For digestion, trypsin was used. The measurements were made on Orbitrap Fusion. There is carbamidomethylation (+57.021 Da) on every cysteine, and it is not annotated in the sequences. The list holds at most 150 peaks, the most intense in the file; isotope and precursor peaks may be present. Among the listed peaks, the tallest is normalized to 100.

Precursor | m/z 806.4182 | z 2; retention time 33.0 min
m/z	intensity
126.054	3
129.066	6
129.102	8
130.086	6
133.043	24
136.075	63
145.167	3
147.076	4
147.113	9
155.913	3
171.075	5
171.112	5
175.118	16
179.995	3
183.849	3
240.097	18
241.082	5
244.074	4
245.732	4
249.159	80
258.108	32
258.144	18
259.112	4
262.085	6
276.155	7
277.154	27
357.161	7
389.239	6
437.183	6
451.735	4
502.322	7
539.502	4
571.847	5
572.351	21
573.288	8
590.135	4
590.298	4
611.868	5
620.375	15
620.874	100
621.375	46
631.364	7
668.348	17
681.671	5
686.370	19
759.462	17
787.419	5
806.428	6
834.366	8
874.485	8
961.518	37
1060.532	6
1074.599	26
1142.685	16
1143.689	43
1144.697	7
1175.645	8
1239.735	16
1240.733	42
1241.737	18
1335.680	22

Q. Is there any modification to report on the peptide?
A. The answer is no.

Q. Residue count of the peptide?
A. 13 residues in total.

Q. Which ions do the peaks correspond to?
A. 129.102 -> y1-18; 130.086 -> y1-17; 133.043 -> imm C(cam); 136.075 -> imm Y; 147.113 -> y1; 244.074 -> internal CT-18; 249.159 -> a2; 258.144 -> y2-18; 262.085 -> internal CT; 276.155 -> y2; 277.154 -> b2; 389.239 -> y3; 437.183 -> b3; 502.322 -> y4; 631.364 -> y5; 668.348 -> y11(2+); 759.462 -> y6; 874.485 -> y7; 961.518 -> y8; 1074.599 -> y9; 1175.645 -> y10; 1335.680 -> y11

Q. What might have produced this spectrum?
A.
- YICTISDKELLEK | 99%

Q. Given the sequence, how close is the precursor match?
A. A theoretical m/z of 806.4186 puts the error at -0.4 ppm.

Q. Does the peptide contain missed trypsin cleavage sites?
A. The peptide has 1, after K8.

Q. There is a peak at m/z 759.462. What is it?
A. At m/z 759.462 the ion is y6, which denotes the last 6 residues (KELLEK), charge 1+.

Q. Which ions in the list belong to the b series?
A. b2 and b3.